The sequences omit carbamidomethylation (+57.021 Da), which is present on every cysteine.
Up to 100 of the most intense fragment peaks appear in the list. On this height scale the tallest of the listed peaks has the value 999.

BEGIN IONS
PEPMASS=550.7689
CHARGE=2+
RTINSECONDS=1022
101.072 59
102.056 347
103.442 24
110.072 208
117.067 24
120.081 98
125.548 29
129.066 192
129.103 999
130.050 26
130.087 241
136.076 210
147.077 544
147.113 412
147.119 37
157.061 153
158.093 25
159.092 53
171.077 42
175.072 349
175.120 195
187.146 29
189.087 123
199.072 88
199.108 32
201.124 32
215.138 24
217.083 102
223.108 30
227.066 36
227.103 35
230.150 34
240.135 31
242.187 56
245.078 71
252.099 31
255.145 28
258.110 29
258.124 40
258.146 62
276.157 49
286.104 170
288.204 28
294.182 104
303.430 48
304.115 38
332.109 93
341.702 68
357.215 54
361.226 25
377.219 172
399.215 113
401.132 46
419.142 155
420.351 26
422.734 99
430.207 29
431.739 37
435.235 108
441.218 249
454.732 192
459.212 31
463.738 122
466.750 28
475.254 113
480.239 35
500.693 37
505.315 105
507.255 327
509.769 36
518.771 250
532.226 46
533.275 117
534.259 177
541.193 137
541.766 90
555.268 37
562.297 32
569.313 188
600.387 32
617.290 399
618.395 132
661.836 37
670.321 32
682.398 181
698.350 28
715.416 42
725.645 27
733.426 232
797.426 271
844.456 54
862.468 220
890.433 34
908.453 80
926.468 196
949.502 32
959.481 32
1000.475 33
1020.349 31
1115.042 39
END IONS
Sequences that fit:
1. SSEDLKM[Oxidation]FK (99%)
Modifications: oxidation on M7
Molecular formula: C47H77N11O17S
Theoretical neutral mass: 1099.5220 Da
Precursor error: +1.2 ppm
Explained intensity: 65%
Backbone bonds with an ion: 8 of 8
Measured neutral mass: 1099.523 Da
Order taken from the database: none
Interpreted peaks: y1-H2O+ = 129.103, a2+ = 147.077, y1+ = 147.113, b2+ = 175.072, imm E = 102.056, y8++ = 507.255, y6+ = 797.426, parent-CH4SO++ = 518.771, y3+ = 441.218, y1-NH3+ = 130.087, y6-CH4SO+ = 733.426, y7-CH4SO+ = 862.468, y7+ = 926.468, y7-H2O++ = 454.732, y4+ = 569.313, y5+ = 682.398, y3-CH4SO+ = 377.219, b3-H2O+ = 286.104, b4+ = 419.142, b2-H2O+ = 157.061, y5-CH4SO+ = 618.395, y7++ = 463.738, y8-CH4SO++ = 475.254, y6++ = 399.215, y4-CH4SO+ = 505.315, y2+ = 294.182, imm F = 120.081, SED internal = 332.109, parent-H2O++ = 541.766, y7-H2O+ = 908.453, y5++ = 341.702, DLK internal = 357.215, b4-H2O+ = 401.132, b5+ = 532.226, b3+ = 304.115, y7-CH4SO++ = 431.739, b8-CH4SO+ = 890.433, y8-CH4SO+ = 949.502

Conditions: Proteins were proteolysed with trypsin. Spectrometer: Q Exactive HF-X.